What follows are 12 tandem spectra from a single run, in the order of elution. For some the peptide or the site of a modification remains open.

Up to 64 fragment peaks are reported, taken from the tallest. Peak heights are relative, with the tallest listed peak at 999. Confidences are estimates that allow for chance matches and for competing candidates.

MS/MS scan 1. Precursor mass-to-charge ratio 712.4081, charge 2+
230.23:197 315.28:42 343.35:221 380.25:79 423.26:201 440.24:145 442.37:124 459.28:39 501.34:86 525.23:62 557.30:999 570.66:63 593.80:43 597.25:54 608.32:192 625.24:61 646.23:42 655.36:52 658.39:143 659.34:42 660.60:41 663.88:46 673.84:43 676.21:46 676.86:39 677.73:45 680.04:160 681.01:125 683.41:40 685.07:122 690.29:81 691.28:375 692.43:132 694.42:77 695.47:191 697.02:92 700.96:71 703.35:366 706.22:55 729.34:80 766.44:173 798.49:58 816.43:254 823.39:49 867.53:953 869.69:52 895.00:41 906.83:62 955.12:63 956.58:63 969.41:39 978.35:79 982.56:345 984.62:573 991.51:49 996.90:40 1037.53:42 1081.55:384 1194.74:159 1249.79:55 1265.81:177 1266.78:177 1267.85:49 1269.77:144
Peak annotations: 440.24 y4; 608.32 y6; 695.47 y7; 766.44 y8; 867.53 y9; 982.56 y10; 1081.55 y11; 442.37 b2; 557.30 b3; 658.39 b4; 729.34 b5; 816.43 b6; 984.62 b8; 1249.79 b11; 423.26 y4-NH3; 798.49 b6-H2O; 315.28 a1; 956.58 a8; 343.35 b1 or y3; 703.35 precursor-H2O++; 659.34 b4 isotope
Candidate: [TMT6plex]-LVDTASPAPPAR (almost certain, 99%)
Theoretical neutral mass: 1422.8034 Da; Explained intensity: 61%; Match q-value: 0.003; Protein's organism: Paratrimastix pyriformis

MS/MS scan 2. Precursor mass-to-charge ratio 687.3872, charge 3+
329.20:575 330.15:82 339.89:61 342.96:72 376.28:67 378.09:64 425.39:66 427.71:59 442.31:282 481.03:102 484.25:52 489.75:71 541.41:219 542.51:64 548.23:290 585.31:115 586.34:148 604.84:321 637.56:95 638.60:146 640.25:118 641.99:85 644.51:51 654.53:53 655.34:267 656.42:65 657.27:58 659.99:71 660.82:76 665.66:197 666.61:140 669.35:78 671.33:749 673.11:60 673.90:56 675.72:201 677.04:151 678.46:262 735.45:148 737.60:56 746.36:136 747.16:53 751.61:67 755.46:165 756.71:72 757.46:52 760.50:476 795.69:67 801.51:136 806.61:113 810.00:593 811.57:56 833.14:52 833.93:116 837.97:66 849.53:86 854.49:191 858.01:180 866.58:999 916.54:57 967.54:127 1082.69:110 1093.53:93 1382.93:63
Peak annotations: 329.20 y3; 442.31 y4; 541.41 y5; 678.46 y6; 339.89 y6++; 735.45 y7; 849.53 y8; 489.75 y9++; 1093.53 y10; 795.69 y15++; 585.31 b3; 755.46 b5; 854.49 b6; 967.54 b7; 1082.69 b8; 760.50 b12++; 810.00 b13++; 866.58 b14++; 644.51 y12-H2O++; 654.53 b10-H2O++; 751.61 b12-H2O++; 542.51 y5 isotope
Candidate: [TMT6plex]-QINVAVLDENGHVIPGR (almost certain, 99%)
Theoretical neutral mass: 2059.1377 Da; Explained intensity: 49%; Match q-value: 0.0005; Protein's organism: Paratrimastix pyriformis

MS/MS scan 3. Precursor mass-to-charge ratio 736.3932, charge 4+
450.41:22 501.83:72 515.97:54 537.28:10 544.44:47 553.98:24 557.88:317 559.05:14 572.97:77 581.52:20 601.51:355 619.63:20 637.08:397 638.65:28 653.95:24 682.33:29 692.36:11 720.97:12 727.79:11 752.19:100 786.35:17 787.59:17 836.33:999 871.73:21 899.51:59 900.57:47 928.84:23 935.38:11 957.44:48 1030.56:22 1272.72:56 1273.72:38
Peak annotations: 553.98 y9++; 653.95 y11++; 752.19 y13++; 501.83 y13+++; 836.33 y15++; 557.88 y15+++; 871.73 y16++; 928.84 y18++; 638.65 y19+++; 682.33 y20+++; 899.51 b6; 1030.56 b7; 601.51 b10++; 1272.72 b11; 637.08 b11++; 1273.72 b11 isotope
Candidate: [TMT6plex]-NVDDLLMGGGAPAPVAQ[Deamidated]PEAPAHAGK[TMT6plex] (more likely than not, 75%)

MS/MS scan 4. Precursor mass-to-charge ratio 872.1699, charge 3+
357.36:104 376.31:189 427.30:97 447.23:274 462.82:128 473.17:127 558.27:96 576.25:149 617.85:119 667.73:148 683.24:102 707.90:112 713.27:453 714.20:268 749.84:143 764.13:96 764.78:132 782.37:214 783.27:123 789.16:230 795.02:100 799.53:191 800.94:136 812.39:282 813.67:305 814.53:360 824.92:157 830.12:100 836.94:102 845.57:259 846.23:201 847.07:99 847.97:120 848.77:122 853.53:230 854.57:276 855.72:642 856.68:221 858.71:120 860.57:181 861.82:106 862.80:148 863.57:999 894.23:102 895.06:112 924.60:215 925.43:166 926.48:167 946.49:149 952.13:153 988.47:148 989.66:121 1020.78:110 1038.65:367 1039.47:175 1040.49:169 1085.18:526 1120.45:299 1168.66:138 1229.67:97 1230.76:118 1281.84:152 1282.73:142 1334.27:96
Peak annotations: 376.31 y1; 447.23 y2; 576.25 y3; 713.27 y4; 357.36 y4++; 812.39 y5; 1168.66 y8; 1281.84 y9; 789.16 y12++; 846.23 y13++; 473.17 b2; 683.24 b4; 782.37 b5; 853.53 b6; 924.60 b7; 1038.65 b8; 617.85 b10++; 667.73 b11++; 845.57 b14++; 714.20 y4 isotope; 783.27 b5 isotope; 1039.47 b8 isotope; 1282.73 y9 isotope
Candidate: [TMT6plex]-ENPIVAANPVVINELVHQ[Deamidated]AK[TMT6plex] (almost certain, 98%)
Theoretical neutral mass: 2613.4896 Da; Explained intensity: 37%; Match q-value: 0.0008; Protein's organism: Paratrimastix pyriformis

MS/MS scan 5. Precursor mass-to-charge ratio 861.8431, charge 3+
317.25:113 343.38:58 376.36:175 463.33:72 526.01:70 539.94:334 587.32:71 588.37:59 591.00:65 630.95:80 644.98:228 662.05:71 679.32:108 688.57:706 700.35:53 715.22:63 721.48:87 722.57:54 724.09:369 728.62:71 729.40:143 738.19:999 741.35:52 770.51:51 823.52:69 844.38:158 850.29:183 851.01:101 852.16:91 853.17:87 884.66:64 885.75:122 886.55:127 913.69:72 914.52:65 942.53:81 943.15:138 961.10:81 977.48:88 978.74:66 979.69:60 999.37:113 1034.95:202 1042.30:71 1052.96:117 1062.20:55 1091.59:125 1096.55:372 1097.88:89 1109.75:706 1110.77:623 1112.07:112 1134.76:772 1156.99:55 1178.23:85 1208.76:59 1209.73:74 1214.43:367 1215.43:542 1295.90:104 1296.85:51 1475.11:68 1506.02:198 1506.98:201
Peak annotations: 587.32 y5; 700.35 y6; 884.66 y8; 1109.75 y10; 1208.76 y11; 1295.90 y12; 1506.02 y14; 1042.30 y17++; 724.09 y18+++; 317.25 b1; 721.48 b5; 539.94 b6++; 644.98 b8++; 688.57 b9++; 1475.11 b10; 738.19 b10++; 942.53 b14++; 999.37 b15++; 1034.95 b16++; 1091.59 b17++; 1156.99 b18++; 729.40 b10-H2O++ or b10-NH3++; 1110.77 y10 isotope; 1296.85 y12 isotope; 1506.98 y14 isotope
Candidate: [TMT6plex]-SPSYGK[TMT6plex]PLSVPQAIIALMPR (almost certain, 99%)
Theoretical neutral mass: 2582.5024 Da; Explained intensity: 53%; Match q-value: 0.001; Protein's organism: Paratrimastix pyriformis

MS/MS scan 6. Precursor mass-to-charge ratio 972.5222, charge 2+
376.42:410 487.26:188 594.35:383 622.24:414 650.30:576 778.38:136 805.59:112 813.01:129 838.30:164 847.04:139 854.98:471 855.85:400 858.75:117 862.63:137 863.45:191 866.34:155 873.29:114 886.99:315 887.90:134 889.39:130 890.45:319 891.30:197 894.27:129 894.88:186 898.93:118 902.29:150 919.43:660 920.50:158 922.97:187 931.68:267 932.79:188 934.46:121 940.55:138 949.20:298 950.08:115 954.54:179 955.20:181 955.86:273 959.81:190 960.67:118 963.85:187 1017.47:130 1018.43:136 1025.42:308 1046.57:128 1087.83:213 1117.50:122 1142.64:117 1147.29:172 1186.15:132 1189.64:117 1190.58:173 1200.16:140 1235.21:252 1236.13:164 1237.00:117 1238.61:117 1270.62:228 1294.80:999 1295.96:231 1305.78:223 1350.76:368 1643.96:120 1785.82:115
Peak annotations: 376.42 y1; 594.35 y3; 919.43 y6; 1294.80 y9; 1643.96 y12; 487.26 b3; 650.30 b4; 894.27 b6; 1025.42 b7; 1350.76 b10; 622.24 a4; 920.50 y6 isotope; 1295.96 y9 isotope
Candidate: [TMT6plex]-AEGYPFMPLN[Deamidated]FAK[TMT6plex] (almost certain, 98%)
Theoretical neutral mass: 1943.0269 Da; Explained intensity: 35%; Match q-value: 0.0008; Protein's organism: Paratrimastix pyriformis

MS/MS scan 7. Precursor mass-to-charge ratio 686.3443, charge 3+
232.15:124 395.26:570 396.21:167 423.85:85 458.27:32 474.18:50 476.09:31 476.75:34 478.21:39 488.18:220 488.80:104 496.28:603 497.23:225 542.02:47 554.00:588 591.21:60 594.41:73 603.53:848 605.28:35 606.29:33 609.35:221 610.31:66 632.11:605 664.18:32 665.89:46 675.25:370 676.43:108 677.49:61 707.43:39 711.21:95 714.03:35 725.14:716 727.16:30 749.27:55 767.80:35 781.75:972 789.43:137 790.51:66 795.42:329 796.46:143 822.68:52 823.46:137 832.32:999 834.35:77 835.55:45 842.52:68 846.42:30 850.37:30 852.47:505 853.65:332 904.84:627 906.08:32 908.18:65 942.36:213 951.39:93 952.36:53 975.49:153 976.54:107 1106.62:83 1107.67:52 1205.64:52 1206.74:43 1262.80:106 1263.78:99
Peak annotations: 232.15 y2; 395.26 y3; 496.28 y4; 609.35 y5; 795.42 y6; 852.47 y7; 951.39 y8; 476.75 y8++; 542.02 y9++; 727.16 y13++; 605.28 b4; 789.43 b6; 846.42 b7; 423.85 b7++; 975.49 b8; 488.18 b8++; 1106.62 b9; 554.00 b9++; 1205.64 b10; 603.53 b10++; 632.11 b11++; 725.14 b12++; 781.75 b13++; 832.32 b14++; 942.36 b16++; 478.21 y4-H2O; 834.35 y7-H2O; 594.41 b10-H2O++; 396.21 y3 isotope; 497.23 y4 isotope; 610.31 y5 isotope; 790.51 b6 isotope; 796.46 y6 isotope; 853.65 y7 isotope; 952.36 y8 isotope; 976.54 b8 isotope; 1107.67 b9 isotope; 1206.74 b10 isotope
Candidate: [TMT6plex]-SC[Carbamidomethyl]GAALGEMVGWLTYGR (almost certain, 99%)
Theoretical neutral mass: 2056.0073 Da; Explained intensity: 80%; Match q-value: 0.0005; Protein's organism: Paratrimastix pyriformis

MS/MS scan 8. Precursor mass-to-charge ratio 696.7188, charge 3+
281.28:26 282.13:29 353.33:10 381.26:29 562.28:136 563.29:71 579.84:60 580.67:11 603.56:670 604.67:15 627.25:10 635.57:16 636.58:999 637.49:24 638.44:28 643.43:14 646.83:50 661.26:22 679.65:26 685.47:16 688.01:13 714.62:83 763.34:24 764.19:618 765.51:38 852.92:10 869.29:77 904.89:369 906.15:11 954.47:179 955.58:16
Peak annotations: 281.28 y2; 562.28 y5; 661.26 y6; 714.62 b10++; 764.19 b11++; 869.29 b13++; 904.89 b14++; 954.47 b15++
Candidate: [TMT6plex]-IFHEEQFGPIVPIAVY (highly likely, 90%)
Theoretical neutral mass: 2087.1295 Da; Explained intensity: 41%; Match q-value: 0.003; Protein's organism: Paratrimastix pyriformis

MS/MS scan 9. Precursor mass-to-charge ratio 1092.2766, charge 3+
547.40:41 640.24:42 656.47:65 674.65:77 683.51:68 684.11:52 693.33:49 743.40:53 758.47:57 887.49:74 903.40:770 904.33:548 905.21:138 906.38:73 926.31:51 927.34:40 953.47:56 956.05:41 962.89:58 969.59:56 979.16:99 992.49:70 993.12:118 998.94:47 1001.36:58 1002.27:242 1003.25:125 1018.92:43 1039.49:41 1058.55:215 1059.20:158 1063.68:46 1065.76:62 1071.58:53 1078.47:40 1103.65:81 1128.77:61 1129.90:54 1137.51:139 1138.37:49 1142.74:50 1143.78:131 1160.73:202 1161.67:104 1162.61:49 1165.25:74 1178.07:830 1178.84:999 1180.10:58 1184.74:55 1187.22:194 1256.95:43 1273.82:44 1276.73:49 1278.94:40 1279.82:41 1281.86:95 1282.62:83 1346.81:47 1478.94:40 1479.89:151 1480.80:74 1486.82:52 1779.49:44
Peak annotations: 547.40 y5; 903.40 y9; 1103.65 y11; 1160.73 y12; 1273.82 y13; 656.47 b4; 1039.49 b9; 1478.94 b14; 887.49 b17++; 1058.55 b20++; 1137.51 b22++; 1178.07 b23-H2O++; 904.33 y9 isotope; 1161.67 y12 isotope
Candidate: [TMT6plex]-ALLETPAGGPAASLPVVEVLGTVPGSDTASLR (highly likely, 90%)
Theoretical neutral mass: 3273.8023 Da; Explained intensity: 41%; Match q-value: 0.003; Protein's organism: Paratrimastix pyriformis

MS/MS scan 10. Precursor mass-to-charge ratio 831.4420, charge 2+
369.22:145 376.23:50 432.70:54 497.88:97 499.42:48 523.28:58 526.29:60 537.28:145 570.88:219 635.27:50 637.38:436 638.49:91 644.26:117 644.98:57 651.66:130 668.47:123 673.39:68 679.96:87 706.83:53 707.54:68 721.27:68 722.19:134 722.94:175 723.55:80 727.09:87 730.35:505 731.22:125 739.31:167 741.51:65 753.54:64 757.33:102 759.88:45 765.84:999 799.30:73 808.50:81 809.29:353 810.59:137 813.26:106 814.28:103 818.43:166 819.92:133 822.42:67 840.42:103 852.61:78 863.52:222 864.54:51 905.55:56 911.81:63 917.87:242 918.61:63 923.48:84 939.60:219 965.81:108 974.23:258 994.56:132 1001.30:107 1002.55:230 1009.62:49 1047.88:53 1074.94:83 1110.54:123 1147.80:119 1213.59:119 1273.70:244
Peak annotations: 723.55 y6; 852.61 y7; 923.48 y8; 994.56 y9; 668.47 b4; 739.31 b5; 810.59 b6; 939.60 b7; 1110.54 b9; 1273.70 b10; 905.55 y8-H2O; 537.28 b3-H2O; 822.42 precursor-H2O++
Candidate: [TMT6plex]-IDPLAAEGNYWAL (highly likely, 90%)
Theoretical neutral mass: 1660.8664 Da; Explained intensity: 19%; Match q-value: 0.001; Protein's organism: Paratrimastix pyriformis

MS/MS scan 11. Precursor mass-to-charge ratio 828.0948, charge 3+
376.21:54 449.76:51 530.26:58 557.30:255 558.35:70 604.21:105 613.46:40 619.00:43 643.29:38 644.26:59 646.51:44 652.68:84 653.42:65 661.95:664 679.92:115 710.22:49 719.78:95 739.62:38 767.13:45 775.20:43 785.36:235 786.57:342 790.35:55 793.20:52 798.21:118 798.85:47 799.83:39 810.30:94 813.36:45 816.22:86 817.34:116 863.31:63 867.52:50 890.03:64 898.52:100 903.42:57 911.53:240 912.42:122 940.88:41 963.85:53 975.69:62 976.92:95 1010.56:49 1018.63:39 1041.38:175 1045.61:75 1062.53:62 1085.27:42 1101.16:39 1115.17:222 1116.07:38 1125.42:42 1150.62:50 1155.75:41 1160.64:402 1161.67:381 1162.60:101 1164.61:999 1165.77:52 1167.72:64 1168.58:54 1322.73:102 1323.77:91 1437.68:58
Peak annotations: 530.26 y4; 798.21 y6; 1010.56 y8; 613.46 y10++; 1322.73 y11; 661.95 y11++; 1437.68 y12; 719.78 y12++; 793.20 y13++; 557.30 b3; 785.36 b5; 898.52 b6; 1045.61 b7; 1160.64 b8; 679.92 b10++; 786.57 b12++; 976.92 b15++; 1041.38 b16++; 643.29 y5-H2O; 644.26 y5-NH3; 911.53 y7 or b14++; 558.35 b3 isotope; 1323.77 y11 isotope
Candidate: [TMT6plex]-MPVPMIFDPTNVLHMQFVH (almost certain, 99%)
Theoretical neutral mass: 2481.2574 Da; Explained intensity: 48%; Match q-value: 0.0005; Protein's organism: Paratrimastix pyriformis

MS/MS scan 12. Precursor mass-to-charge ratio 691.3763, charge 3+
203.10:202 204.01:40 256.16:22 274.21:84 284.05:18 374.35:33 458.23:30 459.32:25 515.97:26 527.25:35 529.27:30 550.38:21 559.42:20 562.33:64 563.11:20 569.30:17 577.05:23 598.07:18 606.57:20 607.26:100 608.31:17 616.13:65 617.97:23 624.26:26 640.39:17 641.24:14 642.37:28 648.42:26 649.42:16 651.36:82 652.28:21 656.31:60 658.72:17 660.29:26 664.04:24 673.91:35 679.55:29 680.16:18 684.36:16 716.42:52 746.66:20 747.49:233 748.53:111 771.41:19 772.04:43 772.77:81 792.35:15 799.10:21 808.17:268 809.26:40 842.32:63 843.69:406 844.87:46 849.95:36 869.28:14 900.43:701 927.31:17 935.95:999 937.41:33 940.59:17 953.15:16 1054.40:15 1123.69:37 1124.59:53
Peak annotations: 203.10 y2; 274.21 y3; 458.23 y5; 529.27 y6; 648.42 b4; 747.49 b5; 616.13 b10++; 651.36 b11++; 772.77 b13++; 808.17 b14++; 843.69 b15++; 900.43 b16++; 935.95 b17++; 256.16 y3-H2O; 799.10 b14-H2O++; 748.53 b5 isotope
Candidate: [TMT6plex]-FAEAVPEGSLAELAALAPS (highly likely, 90%)
Theoretical neutral mass: 2071.1040 Da; Explained intensity: 71%; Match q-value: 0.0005

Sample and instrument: Sample from Paratrimastix pyriformis. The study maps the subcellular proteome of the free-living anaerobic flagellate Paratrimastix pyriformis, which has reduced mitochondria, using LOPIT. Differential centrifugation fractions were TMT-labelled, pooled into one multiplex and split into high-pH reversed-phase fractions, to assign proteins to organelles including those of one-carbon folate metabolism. The sample: material: cells; tmt channels: differential centrifugation subcellular fractions (LOPIT). Proteins were digested with trypsin. These are CID spectra acquired on Orbitrap Fusion. Low-resolution MS/MS; allow 0.5 m/z on fragment masses.